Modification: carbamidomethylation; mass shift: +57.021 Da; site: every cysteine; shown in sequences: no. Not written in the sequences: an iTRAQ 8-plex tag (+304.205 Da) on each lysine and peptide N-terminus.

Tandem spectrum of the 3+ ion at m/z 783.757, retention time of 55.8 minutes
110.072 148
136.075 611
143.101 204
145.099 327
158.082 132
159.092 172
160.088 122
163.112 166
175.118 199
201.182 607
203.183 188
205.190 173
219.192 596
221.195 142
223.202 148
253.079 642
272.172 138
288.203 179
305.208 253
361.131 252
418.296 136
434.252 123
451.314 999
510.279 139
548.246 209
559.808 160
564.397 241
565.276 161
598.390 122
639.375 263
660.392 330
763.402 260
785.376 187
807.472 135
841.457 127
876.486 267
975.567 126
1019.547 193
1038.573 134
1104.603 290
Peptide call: ESLELVEYLQAMGMK (confidence 0.99)
Matched intensity: 33%; Cleavages seen: 8 of 14; Cleavage: one end was not made by the enzyme; Order not shown by the fragments: S2-E4, Y8-Q10, A11-M12, G13-M14
Annotated peaks: 136.075: immonium Y | 305.208: intact tag | 434.252: b1 | 451.314: y1 | 639.375: y3 | 763.402: b4 | 841.457: y5 | 876.486: b5 | 975.567: b6 | 1104.603: b7

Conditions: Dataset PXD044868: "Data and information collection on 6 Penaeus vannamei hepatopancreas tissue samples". The sample is from Penaeus vannamei. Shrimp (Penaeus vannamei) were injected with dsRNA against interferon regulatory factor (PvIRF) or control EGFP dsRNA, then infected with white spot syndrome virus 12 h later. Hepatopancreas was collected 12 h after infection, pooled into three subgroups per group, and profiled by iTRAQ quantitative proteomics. Conditions of this sample: material: hepatopancreas; treatment: white spot syndrome virus infection; time: 12 h post infection. Enzymatic digestion was performed using trypsin. Acquisition was done on Q Exactive HF.